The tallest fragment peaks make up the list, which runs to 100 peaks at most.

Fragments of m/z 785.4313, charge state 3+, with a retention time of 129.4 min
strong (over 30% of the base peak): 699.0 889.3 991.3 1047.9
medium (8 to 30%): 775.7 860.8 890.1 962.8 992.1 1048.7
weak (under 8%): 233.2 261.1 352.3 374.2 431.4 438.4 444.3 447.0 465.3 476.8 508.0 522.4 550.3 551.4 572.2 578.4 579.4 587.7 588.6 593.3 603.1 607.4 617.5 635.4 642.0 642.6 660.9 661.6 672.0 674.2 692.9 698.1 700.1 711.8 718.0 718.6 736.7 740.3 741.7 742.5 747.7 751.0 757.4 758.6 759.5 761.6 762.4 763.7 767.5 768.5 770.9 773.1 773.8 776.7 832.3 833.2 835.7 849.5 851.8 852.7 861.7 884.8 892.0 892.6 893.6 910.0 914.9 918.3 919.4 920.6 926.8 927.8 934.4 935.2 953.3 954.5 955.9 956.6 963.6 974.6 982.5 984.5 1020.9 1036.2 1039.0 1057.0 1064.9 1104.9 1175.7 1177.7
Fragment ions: 233.2 a_2, 261.1 b_2, 374.2 b_3, 444.3 y_4, 578.4 b_5, 635.4 b_6, 699.0 y_20+++ or b_20+++, 775.7 y_14++, 832.3 y_15++, 860.8 y_16++, 889.3 y_17++, 962.8 y_18++, 991.3 y_19++ or b_19++, 1047.9 y_20++ or b_20++
Peptide: FILGFGGIDDDALKPHVDALIK (high, 99%)
Mass error: +1.6 ppm; Bond coverage: 8 of 21; Organism: Staphylococcus aureus; Observed mass: 2353.272 Da; Order not fixed by the main ion series: F1-I2, D9-D18, A19-K22

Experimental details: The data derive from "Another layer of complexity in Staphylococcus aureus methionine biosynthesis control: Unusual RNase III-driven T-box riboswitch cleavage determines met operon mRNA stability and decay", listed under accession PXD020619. The sample comes from Staphylococcus aureus subsp. aureus str. Newman. The sample: strain: Newman; material: cells; medium: chemically defined medium without methionine; treatment: methionine addition after methionine deprivation; dose: 10 mM methionine; time: 240 min after methionine addition; method: Orbitrap Elite, label-free. Protein cleavage by trypsin. For these spectra the fragmentation method was CID. Low-resolution MS/MS; allow 0.5 m/z on fragment masses.